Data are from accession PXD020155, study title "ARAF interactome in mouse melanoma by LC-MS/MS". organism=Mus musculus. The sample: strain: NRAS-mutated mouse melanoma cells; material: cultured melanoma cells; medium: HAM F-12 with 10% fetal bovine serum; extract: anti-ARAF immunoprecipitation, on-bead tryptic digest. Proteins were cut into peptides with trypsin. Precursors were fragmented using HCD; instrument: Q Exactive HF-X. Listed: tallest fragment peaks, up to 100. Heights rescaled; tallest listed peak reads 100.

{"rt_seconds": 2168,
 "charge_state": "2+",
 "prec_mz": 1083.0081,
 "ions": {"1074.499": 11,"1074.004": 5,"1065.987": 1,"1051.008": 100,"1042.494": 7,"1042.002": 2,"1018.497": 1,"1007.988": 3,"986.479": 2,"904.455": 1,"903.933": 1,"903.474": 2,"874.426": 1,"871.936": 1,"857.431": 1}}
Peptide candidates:
1) RKPMSQEEM[Oxidation]EFIQRGGPE, probability 55%
Precursor neutral mass: 2164.002 Da
Identified fragments: p-CH4SO++ (1051.008), p-NH3++ (1074.499), p-H2O++ (1074.004), b8 (986.479), y8 (903.474), b7 (857.431), b14++ (903.933)